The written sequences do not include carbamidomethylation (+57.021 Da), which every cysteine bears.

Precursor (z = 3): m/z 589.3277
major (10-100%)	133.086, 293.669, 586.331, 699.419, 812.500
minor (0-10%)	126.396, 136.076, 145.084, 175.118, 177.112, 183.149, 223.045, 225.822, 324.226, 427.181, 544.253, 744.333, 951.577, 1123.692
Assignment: ESIDVAEPIILPNLSR
How sure: 90%
Formula: C78H132N20O26; Calculated monoisotopic mass: 1764.9622 Da; Explained intensity: 75%; Cleavages seen: 6 of 15; Measured neutral mass: 1764.961 Da; Stretches of unproven order: E1-V5, A6-E7, P8-I9, P12-S15
Fragment matches: 175.12 y(1), 293.67 y(5)²⁺, 324.23 int PII, 427.18 b(4)-H2O, 544.25 b(5), 586.33 y(5), 699.42 y(6), 744.33 b(7), 812.50 y(7)

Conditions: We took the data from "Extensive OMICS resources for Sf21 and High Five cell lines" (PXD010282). Species listed for the study: Spodoptera frugiperda and Trichoplusia ni. Experimental condition: strain: High Five; material: cells; extract: tryptic peptides, high pH reversed-phase prefractionated; method: MaxQuant Andromeda peak list, HCD FTMS. Digestion: trypsin. The software merged each recognised isotope cluster into one peak at charge 1.